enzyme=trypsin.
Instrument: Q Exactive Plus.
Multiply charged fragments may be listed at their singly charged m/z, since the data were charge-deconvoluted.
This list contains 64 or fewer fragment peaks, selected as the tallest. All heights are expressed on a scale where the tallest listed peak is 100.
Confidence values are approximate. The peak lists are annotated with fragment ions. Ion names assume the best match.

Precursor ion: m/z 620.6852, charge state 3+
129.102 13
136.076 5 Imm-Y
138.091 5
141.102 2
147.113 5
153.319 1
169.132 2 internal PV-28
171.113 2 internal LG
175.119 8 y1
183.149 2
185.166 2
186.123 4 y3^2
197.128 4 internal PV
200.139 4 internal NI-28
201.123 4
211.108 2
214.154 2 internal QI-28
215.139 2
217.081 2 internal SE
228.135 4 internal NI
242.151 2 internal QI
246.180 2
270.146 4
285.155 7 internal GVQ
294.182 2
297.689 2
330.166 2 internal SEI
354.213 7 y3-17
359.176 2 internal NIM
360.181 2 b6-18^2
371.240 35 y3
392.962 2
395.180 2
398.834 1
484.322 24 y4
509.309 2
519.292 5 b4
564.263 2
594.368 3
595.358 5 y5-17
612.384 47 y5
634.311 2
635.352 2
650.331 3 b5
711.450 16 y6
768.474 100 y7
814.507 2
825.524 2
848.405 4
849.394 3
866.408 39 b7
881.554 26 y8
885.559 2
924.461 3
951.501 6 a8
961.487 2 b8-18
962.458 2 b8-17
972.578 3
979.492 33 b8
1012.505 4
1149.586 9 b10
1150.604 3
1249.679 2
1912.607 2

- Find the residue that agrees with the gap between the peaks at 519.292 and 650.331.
  The observed gap, 131.039, agrees with the residue mass of methionine (M), 131.040.

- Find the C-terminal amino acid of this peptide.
  Arginine, symbol R.

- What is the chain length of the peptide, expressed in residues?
  Its length is 16 residues.

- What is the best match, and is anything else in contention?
  KYNIMSEILGVQIPVR (prob. 99%)

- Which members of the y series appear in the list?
  y1, y3, y4, y5, y6, y7 and y8.

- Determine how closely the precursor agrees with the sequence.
  Taking 620.6852 as the calculated m/z, the error equals -0.1 ppm.

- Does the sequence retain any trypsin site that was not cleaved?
  Missed cleavages: 1; C-terminal to K1.